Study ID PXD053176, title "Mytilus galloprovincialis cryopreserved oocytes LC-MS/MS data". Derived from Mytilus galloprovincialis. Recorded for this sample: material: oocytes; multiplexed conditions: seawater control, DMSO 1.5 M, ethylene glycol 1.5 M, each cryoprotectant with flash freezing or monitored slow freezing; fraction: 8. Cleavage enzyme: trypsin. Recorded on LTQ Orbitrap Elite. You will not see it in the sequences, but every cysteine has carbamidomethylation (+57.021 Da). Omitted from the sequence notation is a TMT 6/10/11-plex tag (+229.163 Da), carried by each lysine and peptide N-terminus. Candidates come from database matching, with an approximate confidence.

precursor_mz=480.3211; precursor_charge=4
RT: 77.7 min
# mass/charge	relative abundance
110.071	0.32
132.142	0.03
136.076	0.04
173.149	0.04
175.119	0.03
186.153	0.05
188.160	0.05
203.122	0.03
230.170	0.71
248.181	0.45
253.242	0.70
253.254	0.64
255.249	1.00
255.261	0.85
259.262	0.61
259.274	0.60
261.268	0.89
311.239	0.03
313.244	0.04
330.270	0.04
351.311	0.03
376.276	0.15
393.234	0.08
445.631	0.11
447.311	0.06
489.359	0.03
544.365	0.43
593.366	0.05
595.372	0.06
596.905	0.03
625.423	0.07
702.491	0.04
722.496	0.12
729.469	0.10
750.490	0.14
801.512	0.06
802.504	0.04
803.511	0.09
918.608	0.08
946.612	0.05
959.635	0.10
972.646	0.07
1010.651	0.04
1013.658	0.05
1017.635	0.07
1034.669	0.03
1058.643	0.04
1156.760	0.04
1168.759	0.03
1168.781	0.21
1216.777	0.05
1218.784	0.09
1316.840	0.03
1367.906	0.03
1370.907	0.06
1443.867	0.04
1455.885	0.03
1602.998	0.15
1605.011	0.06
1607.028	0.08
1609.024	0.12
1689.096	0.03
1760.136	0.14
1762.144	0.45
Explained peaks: y(1) (376.276) | y(2) (447.311) | y(3) (544.365) | y(7) (1168.781) | b(1) (393.234) | b(2) (750.490) | b(4) (946.612) | a(2) (722.496) | precursor²⁺ (959.635) | imm(Y) (136.076) | whole tag (230.170)
Call: YKPVAKPAK
Confidence: 0.90
Theoretical neutral mass: 1917.2587 Da
Share of listed intensity explained: 19%
Bond coverage: 6 of 8
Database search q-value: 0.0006
From protein: DnaJ homolog subfamily B member 11 (MGAL_10B002755, A0A8B6DP55)
Residues: 157-165
Precursor neutral mass: 1917.255 Da